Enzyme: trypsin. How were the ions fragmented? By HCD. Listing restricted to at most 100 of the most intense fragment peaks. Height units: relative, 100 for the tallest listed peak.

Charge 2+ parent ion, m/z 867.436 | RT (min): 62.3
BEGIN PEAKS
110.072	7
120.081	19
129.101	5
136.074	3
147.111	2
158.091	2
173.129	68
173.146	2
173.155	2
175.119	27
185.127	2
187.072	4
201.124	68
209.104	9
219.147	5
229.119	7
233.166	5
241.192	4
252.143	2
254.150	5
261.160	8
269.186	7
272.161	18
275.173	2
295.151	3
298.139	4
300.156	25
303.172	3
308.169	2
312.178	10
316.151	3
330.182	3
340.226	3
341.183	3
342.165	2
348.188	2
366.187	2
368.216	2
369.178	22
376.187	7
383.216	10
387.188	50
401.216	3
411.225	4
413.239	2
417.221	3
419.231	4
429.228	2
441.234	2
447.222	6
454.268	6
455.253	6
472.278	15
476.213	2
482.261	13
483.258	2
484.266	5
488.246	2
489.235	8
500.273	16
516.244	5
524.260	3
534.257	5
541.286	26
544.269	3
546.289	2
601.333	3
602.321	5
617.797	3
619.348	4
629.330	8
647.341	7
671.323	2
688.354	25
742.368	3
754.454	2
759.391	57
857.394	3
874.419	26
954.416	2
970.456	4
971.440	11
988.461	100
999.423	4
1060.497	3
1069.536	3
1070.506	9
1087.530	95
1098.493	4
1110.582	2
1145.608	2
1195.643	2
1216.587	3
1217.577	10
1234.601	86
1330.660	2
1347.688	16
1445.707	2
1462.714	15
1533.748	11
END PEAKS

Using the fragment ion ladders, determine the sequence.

Charge 2+ and m/z 867.436 put the neutral mass of the precursor at 1732.857 Da.

y ions: C-terminus first, starting mass water plus a proton (19.018):
y1 175.119: +156.101 = R
y2 312.178: +137.059 = H
y3 383.216: +71.038 = A
y4 484.266: +101.050 = T
y5 541.286: +57.020 = G
y6 688.354: +147.068 = F
y7 759.391: +71.037 = A
y8 874.419: +115.028 = D
y9 988.461: +114.042 = N
y10 1087.530: +99.069 = V
y11 1234.601: +147.071 = F
y12 1347.688: +113.087 = L/I
y13 1462.714: +115.026 = D
y14 1533.748: +71.034 = A
The gap from the last y ion to the whole peptide (MH+) is 200.12, which corresponds to a gap that could be L/I + S, or T + V

b ladder from the N-terminus, baseline proton = 1.007:
b2 201.124: +200.117 = a gap that could be L/I + S, or T + V
b3 272.161: +71.037 = A
b4 387.188: +115.027 = D
b5 500.273: +113.085 = L/I
b6 647.341: +147.068 = F

From these steps alone: [200.117]ADLFVNDAFGTAHR. L = Leu or Ile.

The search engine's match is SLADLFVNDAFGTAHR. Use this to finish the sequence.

200.117: SL, 200.116 by calculation
Total: 1732.853 Da calculated, 1732.857 Da from the precursor.

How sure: almost certain
Fragment ions: 110.072 immonium H; 120.081 immonium F; 158.091 y1-17; 173.129 a2; 175.119 y1; 187.072 int. AD; 201.124 b2; 209.104 int. AH; 229.119 int. DL; 233.166 int. LF-28; 254.150 b3-18; 261.160 int. LF; 272.161 b3; 295.151 y2-17; 300.156 int. LAD; 312.178 y2; 366.187 y3-17; 369.178 b4-18; 376.187 int. DLF; 383.216 y3; 387.188 b4; 413.239 int. LADL; 447.222 int. ADLF; 472.278 a5; 476.213 int. FVND; 482.261 b5-18; 484.266 y4; 500.273 b5; 524.260 y5-17; 541.286 y5; 544.269 y10^2; 619.348 a6; 629.330 b6-18; 647.341 b6; 671.323 y6-17; 688.354 y6; 742.368 y7-17; 759.391 y7; 857.394 y8-17; 874.419 y8; 970.456 y9-18; 971.440 y9-17; 988.461 y9; 1070.506 y10-17; 1087.530 y10; 1216.587 y11-18; 1217.577 y11-17; 1234.601 y11; 1330.660 y12-17; 1347.688 y12; 1462.714 y13; 1533.748 y14